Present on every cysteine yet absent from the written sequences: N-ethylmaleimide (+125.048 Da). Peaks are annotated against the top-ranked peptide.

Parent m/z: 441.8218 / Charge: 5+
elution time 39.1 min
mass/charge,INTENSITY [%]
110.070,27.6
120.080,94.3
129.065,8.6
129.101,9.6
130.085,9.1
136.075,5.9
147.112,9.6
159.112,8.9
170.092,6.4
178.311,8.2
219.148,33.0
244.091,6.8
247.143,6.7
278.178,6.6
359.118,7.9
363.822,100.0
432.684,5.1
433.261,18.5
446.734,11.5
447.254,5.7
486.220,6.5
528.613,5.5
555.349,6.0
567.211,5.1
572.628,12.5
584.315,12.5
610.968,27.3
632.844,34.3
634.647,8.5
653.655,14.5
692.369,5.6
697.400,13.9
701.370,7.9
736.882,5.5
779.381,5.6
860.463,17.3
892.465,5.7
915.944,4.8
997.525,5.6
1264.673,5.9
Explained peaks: immonium F = 120.080, y11²⁺ = 632.844, a2 = 219.148, immonium H = 110.070, y16³⁺ = 610.968, y7 = 860.463, y18³⁺ = 653.655, y6 = 697.400, y15³⁺ = 572.628, y5 = 584.315, y1-H2O = 129.101, y1 = 147.112, y1-NH3 = 130.085, int. GA = 129.065, y17³⁺ = 634.647, y12²⁺ = 701.370, int. DDQ = 359.118, int. DQ = 244.091, b2 = 247.143, y11 = 1264.673, immonium Y = 136.075, y4 = 447.254, y12-H2O²⁺ = 692.369, y8 = 997.525, y13²⁺ = 736.882, y16²⁺ = 915.944
First choice: VFGADDQAHPAVHYLHNSVK (confidence 0.99)
Elemental formula: C99H145N29O29; Monoisotopic mass: 2204.0763 Da; Precursor mass error: -1.7 ppm; Explained intensity: 67%; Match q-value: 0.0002; Measured neutral mass: 2204.073 Da; Order not shown by the fragments: V1-F2, D6-Q7, P10-V12, N17-V19

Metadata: Species listed for the study: Yarrowia lipolytica and Rhodotorula toruloides. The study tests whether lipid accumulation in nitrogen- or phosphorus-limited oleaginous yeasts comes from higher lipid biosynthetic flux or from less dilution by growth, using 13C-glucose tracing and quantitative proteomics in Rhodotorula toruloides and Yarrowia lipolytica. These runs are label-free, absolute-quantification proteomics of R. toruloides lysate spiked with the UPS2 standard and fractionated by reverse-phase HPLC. The sample: strain: IFO0880; material: cells; method: label-free data-dependent acquisition, Orbitrap Fusion Lumos. Enzyme: trypsin. The fragmentation method was HCD.